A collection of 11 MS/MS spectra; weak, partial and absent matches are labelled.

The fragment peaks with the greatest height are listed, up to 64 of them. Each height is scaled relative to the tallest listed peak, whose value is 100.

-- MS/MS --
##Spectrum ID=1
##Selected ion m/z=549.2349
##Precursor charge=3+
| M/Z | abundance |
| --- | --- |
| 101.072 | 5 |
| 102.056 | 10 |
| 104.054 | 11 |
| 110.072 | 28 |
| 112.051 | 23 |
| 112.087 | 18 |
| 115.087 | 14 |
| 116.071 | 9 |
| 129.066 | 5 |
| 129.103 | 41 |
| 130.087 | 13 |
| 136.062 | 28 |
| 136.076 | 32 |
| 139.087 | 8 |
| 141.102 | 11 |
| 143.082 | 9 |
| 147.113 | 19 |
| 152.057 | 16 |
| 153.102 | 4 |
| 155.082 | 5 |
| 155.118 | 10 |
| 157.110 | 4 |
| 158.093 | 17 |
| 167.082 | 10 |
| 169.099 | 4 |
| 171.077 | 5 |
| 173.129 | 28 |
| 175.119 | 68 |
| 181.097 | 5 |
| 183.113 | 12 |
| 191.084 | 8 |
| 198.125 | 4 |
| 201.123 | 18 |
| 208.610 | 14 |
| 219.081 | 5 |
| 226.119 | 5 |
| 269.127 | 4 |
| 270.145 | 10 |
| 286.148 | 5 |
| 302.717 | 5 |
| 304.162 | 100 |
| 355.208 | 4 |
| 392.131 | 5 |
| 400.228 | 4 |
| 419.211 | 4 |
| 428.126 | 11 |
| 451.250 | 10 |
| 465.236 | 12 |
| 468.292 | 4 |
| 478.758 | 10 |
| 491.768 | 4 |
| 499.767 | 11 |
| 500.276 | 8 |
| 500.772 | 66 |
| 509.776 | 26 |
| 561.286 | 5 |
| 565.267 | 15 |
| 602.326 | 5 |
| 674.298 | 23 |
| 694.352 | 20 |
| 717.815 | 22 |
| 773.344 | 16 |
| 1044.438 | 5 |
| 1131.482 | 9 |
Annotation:
175.119,y1
304.162,y2
201.123,b2
419.211,b4
157.110,y1-H2O
158.093,y1-NH3
286.148,y2-H2O
773.344,y7-H3PO4
465.236,y8-H3PO4^2
674.298,y12-H3PO4^2
717.815,y13-H3PO4^2
183.113,b2-H2O
270.145,b3-H2O
565.267,b11-H3PO4^2
173.129,a2
102.056,imm(E)
104.054,imm(M)
112.087,imm(R-NH3)
What it could be: {"LSSMAERPSTS[+79.9663]DER": 0.35, "LSSMAERPS[+79.9663]TSDER": 0.30, "LSSMAERPST[+79.9663]SDER": 0.30}

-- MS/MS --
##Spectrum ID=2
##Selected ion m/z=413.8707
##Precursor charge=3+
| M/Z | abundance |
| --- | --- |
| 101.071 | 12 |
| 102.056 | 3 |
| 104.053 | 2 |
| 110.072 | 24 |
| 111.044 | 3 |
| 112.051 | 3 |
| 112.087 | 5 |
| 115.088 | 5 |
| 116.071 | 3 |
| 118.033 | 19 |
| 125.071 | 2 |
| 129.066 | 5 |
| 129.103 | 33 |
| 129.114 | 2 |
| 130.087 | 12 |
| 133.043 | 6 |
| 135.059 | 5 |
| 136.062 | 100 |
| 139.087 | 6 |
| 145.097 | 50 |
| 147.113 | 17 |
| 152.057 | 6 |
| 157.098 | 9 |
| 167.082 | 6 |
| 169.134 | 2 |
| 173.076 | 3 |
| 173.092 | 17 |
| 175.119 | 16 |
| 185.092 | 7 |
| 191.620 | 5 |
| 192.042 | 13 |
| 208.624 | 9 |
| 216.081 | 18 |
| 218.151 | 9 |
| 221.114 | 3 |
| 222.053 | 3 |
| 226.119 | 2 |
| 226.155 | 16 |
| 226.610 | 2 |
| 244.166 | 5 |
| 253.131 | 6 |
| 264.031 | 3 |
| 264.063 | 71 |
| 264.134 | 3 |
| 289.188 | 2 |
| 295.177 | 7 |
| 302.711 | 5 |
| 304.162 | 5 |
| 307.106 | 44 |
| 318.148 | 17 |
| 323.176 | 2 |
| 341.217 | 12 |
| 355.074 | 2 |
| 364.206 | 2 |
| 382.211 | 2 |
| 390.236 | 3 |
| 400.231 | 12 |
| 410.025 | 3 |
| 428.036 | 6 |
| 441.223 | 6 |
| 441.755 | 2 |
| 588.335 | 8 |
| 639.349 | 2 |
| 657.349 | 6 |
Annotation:
147.113,y1
218.151,y2
289.188,y3
145.097,y3^2
390.236,y4
588.335,y6
173.092,b2
129.103,y1-H2O
130.087,y1-NH3
441.755,y9-H3PO4^2
What it could be: {"TASPKS[+79.9663]PTTAAK": 0.90, "TAS[+79.9663]PKSPTTAAK": 0.10}
Calculated monoisotopic mass: 1238.5908 Da; Order not shown by the fragments: T1-A2, S3-S6, P7-T8

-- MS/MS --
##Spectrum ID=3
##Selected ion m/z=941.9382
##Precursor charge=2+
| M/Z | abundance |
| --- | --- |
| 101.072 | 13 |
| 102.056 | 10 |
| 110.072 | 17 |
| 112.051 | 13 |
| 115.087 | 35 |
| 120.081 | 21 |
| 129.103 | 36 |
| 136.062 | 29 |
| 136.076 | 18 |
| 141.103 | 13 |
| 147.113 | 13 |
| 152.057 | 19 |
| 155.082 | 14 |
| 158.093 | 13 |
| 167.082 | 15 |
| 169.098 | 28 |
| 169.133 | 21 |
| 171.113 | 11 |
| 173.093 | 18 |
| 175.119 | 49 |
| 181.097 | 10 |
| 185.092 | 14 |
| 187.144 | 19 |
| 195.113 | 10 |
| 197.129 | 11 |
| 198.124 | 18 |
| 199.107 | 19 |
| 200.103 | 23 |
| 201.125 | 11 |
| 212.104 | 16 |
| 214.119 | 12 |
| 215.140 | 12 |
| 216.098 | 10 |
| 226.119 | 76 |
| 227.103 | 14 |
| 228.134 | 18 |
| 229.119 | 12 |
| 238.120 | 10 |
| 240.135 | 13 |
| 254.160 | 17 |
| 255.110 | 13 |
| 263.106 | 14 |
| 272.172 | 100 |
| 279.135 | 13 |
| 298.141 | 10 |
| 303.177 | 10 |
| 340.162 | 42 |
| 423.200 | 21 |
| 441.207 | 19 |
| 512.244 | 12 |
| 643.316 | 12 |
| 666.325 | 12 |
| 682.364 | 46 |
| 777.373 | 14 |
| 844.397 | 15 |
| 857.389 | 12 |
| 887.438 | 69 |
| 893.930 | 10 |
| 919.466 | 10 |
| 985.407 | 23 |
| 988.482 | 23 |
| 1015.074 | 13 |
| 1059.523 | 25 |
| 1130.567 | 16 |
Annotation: none made
What it could be: no reliable match

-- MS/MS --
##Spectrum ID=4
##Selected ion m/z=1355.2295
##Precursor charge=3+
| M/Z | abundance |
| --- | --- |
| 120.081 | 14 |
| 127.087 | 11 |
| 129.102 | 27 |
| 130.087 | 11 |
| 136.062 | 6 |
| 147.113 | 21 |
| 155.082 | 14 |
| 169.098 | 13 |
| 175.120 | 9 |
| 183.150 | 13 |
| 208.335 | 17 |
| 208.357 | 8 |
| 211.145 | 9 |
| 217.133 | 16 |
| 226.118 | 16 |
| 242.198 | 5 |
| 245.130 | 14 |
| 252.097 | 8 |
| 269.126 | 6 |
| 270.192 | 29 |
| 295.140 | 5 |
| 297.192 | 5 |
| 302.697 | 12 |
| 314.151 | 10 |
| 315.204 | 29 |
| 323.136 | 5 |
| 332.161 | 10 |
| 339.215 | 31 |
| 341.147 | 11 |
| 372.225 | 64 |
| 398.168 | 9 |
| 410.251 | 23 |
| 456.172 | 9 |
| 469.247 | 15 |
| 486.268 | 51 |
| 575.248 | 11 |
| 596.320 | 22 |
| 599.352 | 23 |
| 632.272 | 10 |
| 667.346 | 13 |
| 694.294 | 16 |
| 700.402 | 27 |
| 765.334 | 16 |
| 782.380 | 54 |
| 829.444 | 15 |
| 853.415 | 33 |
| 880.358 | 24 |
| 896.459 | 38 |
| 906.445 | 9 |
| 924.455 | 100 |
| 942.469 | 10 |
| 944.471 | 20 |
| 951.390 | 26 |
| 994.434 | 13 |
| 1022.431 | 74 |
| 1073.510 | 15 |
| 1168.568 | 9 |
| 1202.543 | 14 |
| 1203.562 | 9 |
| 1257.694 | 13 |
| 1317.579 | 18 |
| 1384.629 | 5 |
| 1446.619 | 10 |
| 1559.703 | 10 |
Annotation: none made
What it could be: no reliable match

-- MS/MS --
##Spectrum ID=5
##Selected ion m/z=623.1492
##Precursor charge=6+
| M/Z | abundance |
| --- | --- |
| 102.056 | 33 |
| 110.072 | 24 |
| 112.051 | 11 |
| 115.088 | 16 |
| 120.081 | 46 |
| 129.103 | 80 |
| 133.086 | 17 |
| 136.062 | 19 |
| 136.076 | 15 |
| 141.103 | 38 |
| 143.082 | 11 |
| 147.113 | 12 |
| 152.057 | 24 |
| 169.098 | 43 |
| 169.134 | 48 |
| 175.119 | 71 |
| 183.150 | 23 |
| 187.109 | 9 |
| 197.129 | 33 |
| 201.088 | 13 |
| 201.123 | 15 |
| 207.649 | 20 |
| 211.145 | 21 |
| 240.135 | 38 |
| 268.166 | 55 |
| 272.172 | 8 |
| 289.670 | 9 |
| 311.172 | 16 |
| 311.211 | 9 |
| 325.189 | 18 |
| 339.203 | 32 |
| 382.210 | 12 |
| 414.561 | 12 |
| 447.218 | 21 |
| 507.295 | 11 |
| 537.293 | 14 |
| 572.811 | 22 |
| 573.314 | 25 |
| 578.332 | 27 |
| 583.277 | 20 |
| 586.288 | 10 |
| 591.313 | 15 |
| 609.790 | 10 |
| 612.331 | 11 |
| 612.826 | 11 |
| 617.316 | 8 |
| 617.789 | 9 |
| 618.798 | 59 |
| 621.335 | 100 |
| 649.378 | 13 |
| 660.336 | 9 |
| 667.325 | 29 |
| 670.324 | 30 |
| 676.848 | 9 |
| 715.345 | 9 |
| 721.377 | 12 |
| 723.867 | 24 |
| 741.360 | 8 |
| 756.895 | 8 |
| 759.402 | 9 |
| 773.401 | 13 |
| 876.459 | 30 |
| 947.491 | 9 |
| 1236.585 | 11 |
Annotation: none made
What it could be: unknown

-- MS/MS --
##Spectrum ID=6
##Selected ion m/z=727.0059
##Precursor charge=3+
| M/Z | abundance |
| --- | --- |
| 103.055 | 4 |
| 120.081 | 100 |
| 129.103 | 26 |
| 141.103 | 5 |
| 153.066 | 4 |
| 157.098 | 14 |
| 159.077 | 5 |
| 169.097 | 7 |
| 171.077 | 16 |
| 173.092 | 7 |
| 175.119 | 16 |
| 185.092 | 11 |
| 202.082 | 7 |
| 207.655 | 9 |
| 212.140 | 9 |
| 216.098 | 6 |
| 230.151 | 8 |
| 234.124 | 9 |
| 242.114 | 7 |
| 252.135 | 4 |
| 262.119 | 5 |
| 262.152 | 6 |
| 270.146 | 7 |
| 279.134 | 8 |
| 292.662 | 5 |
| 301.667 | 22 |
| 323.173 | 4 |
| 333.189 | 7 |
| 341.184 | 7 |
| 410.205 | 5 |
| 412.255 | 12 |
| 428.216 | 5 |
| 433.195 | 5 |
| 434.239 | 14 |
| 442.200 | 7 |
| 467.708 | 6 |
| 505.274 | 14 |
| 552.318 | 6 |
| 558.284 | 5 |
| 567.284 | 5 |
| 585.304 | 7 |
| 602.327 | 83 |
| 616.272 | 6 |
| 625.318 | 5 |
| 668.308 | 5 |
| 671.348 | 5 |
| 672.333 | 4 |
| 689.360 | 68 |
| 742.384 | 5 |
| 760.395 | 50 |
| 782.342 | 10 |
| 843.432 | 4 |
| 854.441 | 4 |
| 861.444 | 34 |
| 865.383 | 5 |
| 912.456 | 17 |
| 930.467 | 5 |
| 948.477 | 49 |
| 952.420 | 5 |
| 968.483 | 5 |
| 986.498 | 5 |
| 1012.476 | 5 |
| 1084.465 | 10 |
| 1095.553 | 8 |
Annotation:
175.119,y1
262.152,y2
333.189,y3
434.239,y4
505.274,y5
602.327,y6
301.667,y6^2
689.360,y7
760.395,y8
861.444,y9
948.477,y10
1095.553,y11
230.151,b2
668.308,b6
782.342,b7
442.200,b8^2
1084.465,b10
616.272,b11^2
585.304,y6-NH3
292.662,y6-H2O^2
671.348,y7-H2O
672.333,y7-NH3
742.384,y8-H2O
843.432,y9-H2O
930.467,y10-H2O
212.140,b2-H2O
412.255,b4-H3PO4
865.383,b8-H2O
433.195,b8-H2O^2
952.420,b9-H2O
986.498,b10-H3PO4
567.284,b11-H3PO4^2
141.103,PA-CO internal
157.098,SP-CO internal
159.077,SA internal
169.097,PA internal
173.092,TA internal
185.092,SP internal
202.082,SN internal
216.098,NT internal
234.124,NF-CO internal
252.135,PAT-H2O internal
262.119,NF internal
270.146,PAT internal
341.184,PATA internal
428.216,PATAS internal
120.081,imm(F)
What it could be: {"KTS[+79.9663]ISANTSNFSTASPATASR": 0.55, "KTSIS[+79.9663]ANTSNFSTASPATASR": 0.35, "KT[+79.9663]SISANTSNFSTASPATASR": 0.10}

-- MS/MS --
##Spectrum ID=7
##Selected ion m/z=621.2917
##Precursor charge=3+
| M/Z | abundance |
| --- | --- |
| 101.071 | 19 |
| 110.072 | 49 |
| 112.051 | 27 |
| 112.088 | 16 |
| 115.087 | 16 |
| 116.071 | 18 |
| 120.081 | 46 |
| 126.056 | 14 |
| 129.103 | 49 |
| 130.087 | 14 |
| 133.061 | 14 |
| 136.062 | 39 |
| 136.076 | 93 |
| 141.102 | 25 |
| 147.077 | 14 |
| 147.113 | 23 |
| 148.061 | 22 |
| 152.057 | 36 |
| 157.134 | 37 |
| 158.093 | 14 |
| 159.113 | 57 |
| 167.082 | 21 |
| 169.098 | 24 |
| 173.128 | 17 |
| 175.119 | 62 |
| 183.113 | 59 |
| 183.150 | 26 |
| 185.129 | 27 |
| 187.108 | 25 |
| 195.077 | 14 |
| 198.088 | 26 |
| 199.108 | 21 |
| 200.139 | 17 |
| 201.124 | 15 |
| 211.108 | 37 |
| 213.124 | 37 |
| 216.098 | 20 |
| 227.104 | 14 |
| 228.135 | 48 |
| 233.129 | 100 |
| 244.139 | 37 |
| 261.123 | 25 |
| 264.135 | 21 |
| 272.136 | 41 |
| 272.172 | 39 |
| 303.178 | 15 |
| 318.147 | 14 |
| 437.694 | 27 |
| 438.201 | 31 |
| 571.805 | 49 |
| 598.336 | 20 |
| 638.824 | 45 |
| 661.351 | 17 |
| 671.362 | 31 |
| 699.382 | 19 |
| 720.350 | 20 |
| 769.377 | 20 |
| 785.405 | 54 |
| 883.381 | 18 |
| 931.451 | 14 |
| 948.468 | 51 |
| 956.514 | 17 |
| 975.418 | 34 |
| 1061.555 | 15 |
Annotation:
175.119,y1
883.381,y7
228.135,b2
158.093,y1-NH3
244.139,y2-H3PO4
227.104,y3-NH3^2
671.362,y6-H3PO4
785.405,y7-H3PO4
948.468,y8-H3PO4
1061.555,y9-H3PO4
638.824,y12-H3PO4^2
720.350,y13-H3PO4^2
211.108,b2-NH3
200.139,a2
198.088,GSA-H2O internal
216.098,GSA internal
318.147,PYG internal
101.071,imm(Q)
112.088,imm(R-NH3)
136.076,imm(Y)
What it could be: {"LNPYGSALYNGQNKS[+79.9663]R": 0.99}
Calculated monoisotopic mass: 1860.8520 Da; Order not shown by the fragments: L1-N2, P3-Y9, N10-S15

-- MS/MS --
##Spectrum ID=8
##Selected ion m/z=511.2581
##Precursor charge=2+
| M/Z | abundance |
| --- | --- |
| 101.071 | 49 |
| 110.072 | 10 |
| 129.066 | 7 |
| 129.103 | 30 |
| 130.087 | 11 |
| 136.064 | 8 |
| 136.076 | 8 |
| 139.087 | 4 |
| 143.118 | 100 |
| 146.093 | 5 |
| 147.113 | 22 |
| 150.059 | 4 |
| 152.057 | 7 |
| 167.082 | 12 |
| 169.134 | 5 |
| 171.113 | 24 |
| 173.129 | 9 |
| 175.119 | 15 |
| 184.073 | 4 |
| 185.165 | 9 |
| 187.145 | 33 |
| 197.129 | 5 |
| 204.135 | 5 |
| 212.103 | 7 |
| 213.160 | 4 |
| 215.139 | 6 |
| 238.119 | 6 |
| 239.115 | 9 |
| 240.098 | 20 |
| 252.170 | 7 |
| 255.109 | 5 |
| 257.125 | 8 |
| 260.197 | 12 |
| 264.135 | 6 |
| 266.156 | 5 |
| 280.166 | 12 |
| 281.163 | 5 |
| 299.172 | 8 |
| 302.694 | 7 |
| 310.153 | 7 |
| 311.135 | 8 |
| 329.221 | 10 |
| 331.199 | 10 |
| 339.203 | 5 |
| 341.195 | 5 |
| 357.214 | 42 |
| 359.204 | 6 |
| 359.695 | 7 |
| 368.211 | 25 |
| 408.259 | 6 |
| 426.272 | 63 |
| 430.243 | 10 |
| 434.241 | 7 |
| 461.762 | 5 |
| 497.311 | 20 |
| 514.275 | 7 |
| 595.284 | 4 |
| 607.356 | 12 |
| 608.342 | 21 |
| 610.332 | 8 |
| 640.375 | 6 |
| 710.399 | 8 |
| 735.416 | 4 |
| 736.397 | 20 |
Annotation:
147.113,y1
260.197,y2
595.284,y5
171.113,b2
299.172,b3
129.103,y1-H2O
130.087,y1-NH3
329.221,y3-H3PO4
426.272,y4-H3PO4
497.311,y5-H3PO4
281.163,b3-H2O
143.118,a2
101.071,imm(Q)
What it could be: {"GLQQAPS[+79.9663]LK": 0.99}
Calculated monoisotopic mass: 1020.5005 Da; Order not shown by the fragments: G1-L2, A5-S7

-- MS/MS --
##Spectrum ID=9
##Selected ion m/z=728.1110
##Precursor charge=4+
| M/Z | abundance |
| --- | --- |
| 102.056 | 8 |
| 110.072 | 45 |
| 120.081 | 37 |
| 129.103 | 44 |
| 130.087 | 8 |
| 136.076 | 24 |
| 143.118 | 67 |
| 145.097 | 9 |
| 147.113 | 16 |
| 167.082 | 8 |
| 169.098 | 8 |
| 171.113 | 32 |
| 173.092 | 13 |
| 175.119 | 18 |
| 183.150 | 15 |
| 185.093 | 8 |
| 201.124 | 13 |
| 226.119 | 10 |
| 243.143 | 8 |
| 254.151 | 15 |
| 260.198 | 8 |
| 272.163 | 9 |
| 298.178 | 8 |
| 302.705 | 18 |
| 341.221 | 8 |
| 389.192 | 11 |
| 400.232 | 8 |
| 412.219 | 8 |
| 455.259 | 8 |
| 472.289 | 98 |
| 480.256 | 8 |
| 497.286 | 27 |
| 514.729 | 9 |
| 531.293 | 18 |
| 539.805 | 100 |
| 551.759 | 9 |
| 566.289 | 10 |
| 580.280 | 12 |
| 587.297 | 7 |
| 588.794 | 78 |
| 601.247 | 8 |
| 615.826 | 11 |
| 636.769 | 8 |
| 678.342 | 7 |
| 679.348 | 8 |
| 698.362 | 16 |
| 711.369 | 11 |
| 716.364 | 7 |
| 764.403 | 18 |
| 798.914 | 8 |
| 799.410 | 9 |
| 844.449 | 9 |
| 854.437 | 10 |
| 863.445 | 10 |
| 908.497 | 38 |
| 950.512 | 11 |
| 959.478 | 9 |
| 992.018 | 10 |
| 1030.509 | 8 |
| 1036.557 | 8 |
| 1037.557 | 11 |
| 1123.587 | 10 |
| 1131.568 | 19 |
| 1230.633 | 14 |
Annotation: none made
What it could be: unknown

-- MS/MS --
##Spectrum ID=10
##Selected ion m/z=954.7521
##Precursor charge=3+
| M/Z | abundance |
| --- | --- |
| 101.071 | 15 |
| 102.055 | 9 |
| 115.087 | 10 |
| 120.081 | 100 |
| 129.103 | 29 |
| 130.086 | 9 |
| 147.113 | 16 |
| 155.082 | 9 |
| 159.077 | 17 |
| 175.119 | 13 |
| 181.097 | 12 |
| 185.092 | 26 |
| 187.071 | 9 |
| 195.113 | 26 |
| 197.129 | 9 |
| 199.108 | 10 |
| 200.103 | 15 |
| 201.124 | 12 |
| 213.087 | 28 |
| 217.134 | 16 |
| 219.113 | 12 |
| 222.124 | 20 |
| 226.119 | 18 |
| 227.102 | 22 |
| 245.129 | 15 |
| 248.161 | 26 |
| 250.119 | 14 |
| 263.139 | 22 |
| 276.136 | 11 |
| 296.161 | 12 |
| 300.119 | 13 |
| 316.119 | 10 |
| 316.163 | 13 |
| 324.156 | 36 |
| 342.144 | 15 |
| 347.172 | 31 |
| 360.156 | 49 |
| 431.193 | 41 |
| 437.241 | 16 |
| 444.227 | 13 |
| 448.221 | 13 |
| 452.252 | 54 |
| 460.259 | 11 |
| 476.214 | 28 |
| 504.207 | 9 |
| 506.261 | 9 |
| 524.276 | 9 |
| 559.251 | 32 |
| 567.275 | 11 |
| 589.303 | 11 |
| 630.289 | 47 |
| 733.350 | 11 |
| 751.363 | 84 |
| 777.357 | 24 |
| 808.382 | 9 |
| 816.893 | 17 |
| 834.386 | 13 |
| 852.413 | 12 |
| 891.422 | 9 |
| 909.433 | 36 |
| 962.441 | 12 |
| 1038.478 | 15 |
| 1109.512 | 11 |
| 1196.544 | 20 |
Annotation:
147.113,y1
248.161,y2
452.252,y4
567.275,y5
751.363,y7
852.413,y8
909.433,y9
1038.478,y10
1109.512,y11
1196.544,y12
816.893,y16^2
213.087,b2
360.156,b3
431.193,b4
559.251,b5
630.289,b6
777.357,b7
834.386,b8
962.441,b9
129.103,y1-H2O
130.086,y1-NH3
733.350,y7-H2O
891.422,y9-H2O
808.382,y16-NH3^2
342.144,b3-H2O
185.092,a2
159.077,SA internal
181.097,TP-H2O internal
187.071,EG internal
195.113,PP internal
199.108,TP internal
200.103,AQ internal
201.124,LS internal
217.134,PF-CO internal
219.113,FA internal
227.102,PE internal
245.129,PF internal
276.136,AFG internal
300.119,PSD internal
316.163,PFA internal
324.156,PPE internal
347.172,FAQ internal
437.241,PPEL internal
444.227,PFAQ internal
504.207,PSDGF internal
524.276,PPELS internal
101.071,imm(Q)
102.055,imm(E)
120.081,imm(F)
What it could be: {"DPFAQAFGQST[+79.9663]PPELSAEGTPSDGFTK": 0.70, "DPFAQAFGQS[+79.9663]TPPELSAEGTPSDGFTK": 0.25}

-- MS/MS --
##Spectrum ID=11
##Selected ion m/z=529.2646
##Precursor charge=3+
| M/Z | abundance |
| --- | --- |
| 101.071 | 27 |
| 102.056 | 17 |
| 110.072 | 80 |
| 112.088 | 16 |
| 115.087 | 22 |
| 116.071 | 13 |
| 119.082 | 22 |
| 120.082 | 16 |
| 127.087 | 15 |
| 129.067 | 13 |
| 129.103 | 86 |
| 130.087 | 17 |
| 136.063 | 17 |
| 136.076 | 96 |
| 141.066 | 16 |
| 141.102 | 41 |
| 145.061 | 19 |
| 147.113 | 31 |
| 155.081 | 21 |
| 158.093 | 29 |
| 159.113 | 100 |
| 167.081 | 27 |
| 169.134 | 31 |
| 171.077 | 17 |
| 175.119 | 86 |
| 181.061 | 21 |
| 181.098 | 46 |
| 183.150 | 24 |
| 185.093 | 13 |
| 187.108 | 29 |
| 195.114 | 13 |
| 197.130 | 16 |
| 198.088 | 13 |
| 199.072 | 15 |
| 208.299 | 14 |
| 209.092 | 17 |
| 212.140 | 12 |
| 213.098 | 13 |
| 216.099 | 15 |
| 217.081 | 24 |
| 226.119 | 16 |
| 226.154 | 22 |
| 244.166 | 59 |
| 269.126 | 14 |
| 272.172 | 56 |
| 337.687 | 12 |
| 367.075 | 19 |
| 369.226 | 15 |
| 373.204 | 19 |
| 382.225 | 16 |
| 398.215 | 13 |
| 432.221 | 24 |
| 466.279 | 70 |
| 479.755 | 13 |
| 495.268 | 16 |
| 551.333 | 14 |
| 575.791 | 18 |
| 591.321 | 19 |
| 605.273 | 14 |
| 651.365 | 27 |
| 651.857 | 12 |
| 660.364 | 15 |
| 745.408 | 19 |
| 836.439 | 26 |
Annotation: none made
What it could be: not identified

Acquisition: Sample organism: Neurospora crassa. The mass spectrometer was Q Exactive.